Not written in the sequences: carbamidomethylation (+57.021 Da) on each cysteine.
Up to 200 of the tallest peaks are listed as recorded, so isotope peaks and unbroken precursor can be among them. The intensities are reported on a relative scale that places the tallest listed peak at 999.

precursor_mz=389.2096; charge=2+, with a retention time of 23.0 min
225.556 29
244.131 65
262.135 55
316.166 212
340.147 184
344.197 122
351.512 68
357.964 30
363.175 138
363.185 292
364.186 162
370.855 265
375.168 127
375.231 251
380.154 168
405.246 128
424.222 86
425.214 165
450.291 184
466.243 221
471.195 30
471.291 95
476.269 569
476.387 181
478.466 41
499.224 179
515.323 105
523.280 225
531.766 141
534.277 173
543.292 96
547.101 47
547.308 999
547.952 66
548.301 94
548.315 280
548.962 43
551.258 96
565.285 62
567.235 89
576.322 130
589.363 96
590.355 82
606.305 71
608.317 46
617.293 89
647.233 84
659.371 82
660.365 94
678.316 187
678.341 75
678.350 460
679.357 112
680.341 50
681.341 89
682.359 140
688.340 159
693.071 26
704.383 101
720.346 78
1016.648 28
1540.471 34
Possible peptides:
1) VMAITDK 99%
Mods: none | Theoretical neutral mass: 776.4102 Da | Intensity explained: 36% | Bond coverage: 5 of 6 | Observed mass: 776.405 Da | Residues the ladder does not order: D6-K7
Fragment matches: 262.135 is y2+ +DK, 363.185 is y3+ +T, 476.269 is y4+ +I, 547.308 is y5+ +A, 678.350 is y6+ +M, 244.131 is y2-H2O+, 316.166 is internal-MAI, 364.186 is y3+ iso1, 548.315 is y5+ iso1, 679.357 is y6+ iso1

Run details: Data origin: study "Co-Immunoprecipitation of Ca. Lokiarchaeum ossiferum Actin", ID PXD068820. Species: Candidatus Lokiarchaeum ossiferum. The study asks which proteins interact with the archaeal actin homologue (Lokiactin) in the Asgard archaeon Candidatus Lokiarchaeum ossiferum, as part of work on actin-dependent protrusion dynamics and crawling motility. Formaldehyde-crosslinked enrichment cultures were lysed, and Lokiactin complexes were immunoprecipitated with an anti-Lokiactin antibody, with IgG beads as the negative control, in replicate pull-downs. Enzyme used for proteolysis: trypsin. Which instrument? timsTOF HT.